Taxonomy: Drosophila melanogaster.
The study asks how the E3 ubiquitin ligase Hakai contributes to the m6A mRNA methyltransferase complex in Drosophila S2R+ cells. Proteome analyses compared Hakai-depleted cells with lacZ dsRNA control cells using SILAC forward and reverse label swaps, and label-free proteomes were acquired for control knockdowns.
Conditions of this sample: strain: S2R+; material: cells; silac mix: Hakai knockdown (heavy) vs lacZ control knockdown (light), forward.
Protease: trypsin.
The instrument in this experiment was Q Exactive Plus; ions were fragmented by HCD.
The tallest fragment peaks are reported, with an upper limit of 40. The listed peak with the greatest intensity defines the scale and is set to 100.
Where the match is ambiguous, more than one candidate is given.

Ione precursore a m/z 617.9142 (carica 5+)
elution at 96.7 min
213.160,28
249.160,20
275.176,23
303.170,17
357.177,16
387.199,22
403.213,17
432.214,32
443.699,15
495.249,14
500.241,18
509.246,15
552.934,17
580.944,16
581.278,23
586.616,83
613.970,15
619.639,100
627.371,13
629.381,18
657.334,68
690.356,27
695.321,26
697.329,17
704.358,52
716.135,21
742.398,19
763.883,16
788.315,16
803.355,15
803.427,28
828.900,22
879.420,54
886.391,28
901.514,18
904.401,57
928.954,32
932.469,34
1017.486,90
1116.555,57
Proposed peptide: SSDRLDETLVIVTADHSHSLTINGHPDR, probability 90%
Molecular formula: C129H209N41O47
Source protein: alkaline phosphatase (Alp12, Q9VIW9)
Taxon: Drosophila melanogaster
Order not shown by the fragments: S1-E7, A14-S17, H18-I22, G24-H25, P26-R28
Explained peaks: 619.639 y17+++ | 1017.486 b9 | 586.616 y16+++ | 657.334 y18+++ | 904.401 b8 | 1116.555 b10 | 879.420 y16++ | 928.954 y17++ | 213.160 int(LV) | 886.391 b8-H2O | 690.356 y19+++ | 695.321 y6 | 581.278 y5 | 387.199 y3 | 828.900 y15++ | 500.241 b9-H2O++ | 552.934 y15+++ | 803.355 b7 | 613.970 b17+++ | 443.699 b8-H2O++ | 509.246 b9++